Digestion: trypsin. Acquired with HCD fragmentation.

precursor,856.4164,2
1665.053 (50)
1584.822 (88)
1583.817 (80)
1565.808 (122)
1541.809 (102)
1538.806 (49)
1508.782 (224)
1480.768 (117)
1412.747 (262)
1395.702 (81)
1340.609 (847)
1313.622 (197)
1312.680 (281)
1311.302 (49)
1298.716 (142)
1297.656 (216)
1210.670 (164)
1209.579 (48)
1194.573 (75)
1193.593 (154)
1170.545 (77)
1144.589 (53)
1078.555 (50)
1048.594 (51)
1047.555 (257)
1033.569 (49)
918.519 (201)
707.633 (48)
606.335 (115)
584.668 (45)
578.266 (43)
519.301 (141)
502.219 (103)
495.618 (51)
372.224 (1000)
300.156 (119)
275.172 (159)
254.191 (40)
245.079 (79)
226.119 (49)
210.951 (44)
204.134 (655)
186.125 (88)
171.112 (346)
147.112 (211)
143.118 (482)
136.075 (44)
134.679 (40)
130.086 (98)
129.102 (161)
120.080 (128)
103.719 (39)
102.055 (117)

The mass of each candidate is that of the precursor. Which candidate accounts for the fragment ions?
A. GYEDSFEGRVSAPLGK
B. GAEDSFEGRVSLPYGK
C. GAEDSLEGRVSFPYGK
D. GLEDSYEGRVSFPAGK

The answer is D, GLEDSYEGRVSFPAGK. b and y ions that find a matching peak: 2 for A, 2 for B, 2 for C and 13 for D.

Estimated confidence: almost certain
Fragment ions:
y(4)	372.22
b(12)	1340.61
y(2)	204.13
a(2)	143.12
b(2)	171.11
y(10)	1047.56
y(12)	1297.66
y(1)	147.11
y(9)	918.52
y(1)-18	129.10
y(3)	275.17
y(11)-17	1193.59
y(5)	519.30
imm. F	120.08
b(3)	300.16
imm. E	102.06
y(6)	606.34
b(5)	502.22
y(1)-17	130.09
y(2)-18	186.13
internal ED	245.08
internal PAG	226.12
imm. Y	136.08